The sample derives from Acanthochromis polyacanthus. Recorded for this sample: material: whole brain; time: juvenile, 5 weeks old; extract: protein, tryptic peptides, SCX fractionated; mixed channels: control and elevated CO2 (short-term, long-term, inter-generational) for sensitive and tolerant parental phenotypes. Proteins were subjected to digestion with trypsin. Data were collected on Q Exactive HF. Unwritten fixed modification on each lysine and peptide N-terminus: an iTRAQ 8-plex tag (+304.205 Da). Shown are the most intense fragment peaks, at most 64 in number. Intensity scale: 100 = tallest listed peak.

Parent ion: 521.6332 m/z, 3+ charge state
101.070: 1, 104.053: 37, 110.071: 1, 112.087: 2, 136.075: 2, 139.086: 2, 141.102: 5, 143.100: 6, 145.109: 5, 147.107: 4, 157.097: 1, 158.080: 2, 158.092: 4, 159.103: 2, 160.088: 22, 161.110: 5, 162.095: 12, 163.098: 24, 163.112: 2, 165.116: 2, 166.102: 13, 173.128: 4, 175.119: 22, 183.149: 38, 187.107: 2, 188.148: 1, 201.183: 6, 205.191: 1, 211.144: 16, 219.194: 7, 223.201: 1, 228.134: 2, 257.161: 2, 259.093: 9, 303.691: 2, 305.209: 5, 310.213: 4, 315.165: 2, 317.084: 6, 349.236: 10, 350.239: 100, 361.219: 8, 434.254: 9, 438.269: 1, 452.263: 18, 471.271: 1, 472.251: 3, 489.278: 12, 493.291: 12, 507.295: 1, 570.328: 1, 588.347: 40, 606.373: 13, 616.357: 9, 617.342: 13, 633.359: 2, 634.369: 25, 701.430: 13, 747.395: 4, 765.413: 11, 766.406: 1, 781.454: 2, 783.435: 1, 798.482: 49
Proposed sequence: ESLMPIVQSVR, 99%
Modifications: only the fixed ones
Molecular formula: C61[13C]7H119N18[15N]O20S
Error: -1.7 ppm
Matched intensity: 53%
Cleavages seen: 8 of 10
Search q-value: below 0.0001
Residues the ladder does not order: S2-L3, S9-V10
Annotation: y1 175.119; y3 361.219; y4 489.278; y5 588.347; y6 701.430; y7 798.482; b1 434.254; b3 634.369; b4 765.413; y1-NH3 158.092; y2-NH3 257.161; y4-H2O 471.271; y4-NH3 472.251; y7-NH3 781.454; b3-H2O 616.357; b4-H2O 747.395; a2 493.291; a3 606.373; internal-PI-CO 183.149; internal-SV 187.107; internal-PI 211.144; internal-VQ 228.134; internal-PIV 310.213; internal-VQS 315.165; internal-PIVQ 438.269; imm Q 101.070; imm M 104.053; imm R-NH3 112.087